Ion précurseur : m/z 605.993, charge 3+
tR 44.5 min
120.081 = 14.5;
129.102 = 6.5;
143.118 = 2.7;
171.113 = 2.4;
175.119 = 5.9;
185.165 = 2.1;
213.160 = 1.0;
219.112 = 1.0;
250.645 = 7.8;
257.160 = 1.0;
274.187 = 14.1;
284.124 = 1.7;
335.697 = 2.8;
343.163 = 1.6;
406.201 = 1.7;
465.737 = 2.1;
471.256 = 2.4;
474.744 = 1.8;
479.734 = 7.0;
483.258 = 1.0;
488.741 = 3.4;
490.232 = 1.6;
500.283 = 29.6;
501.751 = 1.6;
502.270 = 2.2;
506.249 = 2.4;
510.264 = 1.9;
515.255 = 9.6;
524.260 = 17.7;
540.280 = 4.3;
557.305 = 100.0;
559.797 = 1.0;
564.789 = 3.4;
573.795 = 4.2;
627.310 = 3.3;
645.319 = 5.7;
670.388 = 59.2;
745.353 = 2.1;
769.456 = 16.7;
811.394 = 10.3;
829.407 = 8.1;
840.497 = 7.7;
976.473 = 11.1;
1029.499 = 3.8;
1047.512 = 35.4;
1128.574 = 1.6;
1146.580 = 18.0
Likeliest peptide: KSSPASSPSFAVLGPEVR
Match probability: 0.99
PTMs: none
Share of listed intensity explained: 95%
Bond coverage: 10 of 17
Protein match: Putative uncharacterized protein LINC02875 (LINC02875, Q86X59)
Precursor neutral mass: 1814.957 Da
Stretches of unproven order: K1-A5, P8-S9, P15-E16
Assigned peaks:
120.081 = 14.5 imm(F);
129.102 = 6.5 ?;
143.118 = 2.7 int(AV-CO);
171.113 = 2.4 int(AV);
175.119 = 5.9 y1;
185.165 = 2.1 int(VL-CO);
213.160 = 1.0 int(VL);
219.112 = 1.0 int(FA);
250.645 = 7.8 y4^2;
257.160 = 1.0 y2-NH3;
274.187 = 14.1 y2;
284.124 = 1.7 int(GPE);
335.697 = 2.8 y6^2;
343.163 = 1.6 int(SSPA);
406.201 = 1.7 b9-H2O^2;
465.737 = 2.1 ?;
471.256 = 2.4 b5;
474.744 = 1.8 ?;
479.734 = 7.0 b10-H2O^2;
483.258 = 1.0 y4-NH3;
488.741 = 3.4 b10^2;
490.232 = 1.6 ?;
500.283 = 29.6 y4;
501.751 = 1.6 ?;
502.270 = 2.2 int(PSFAV);
506.249 = 2.4 ?;
510.264 = 1.9 ?;
515.255 = 9.6 b11-H2O^2;
524.260 = 17.7 b11^2;
540.280 = 4.3 b6-H2O;
557.305 = 100.0 y5;
559.797 = 1.0 ?;
564.789 = 3.4 b12-H2O^2;
573.795 = 4.2 b12^2;
627.310 = 3.3 b7-H2O;
645.319 = 5.7 b7;
670.388 = 59.2 y6;
745.353 = 2.1 ?;
769.456 = 16.7 y7;
811.394 = 10.3 b9-H2O;
829.407 = 8.1 b9;
840.497 = 7.7 y8;
976.473 = 11.1 b10;
1029.499 = 3.8 b11-H2O;
1047.512 = 35.4 b11;
1128.574 = 1.6 b12-H2O;
1146.580 = 18.0 b12

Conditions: The sample was taken from Homo sapiens. The data were collected using HCD fragmentation.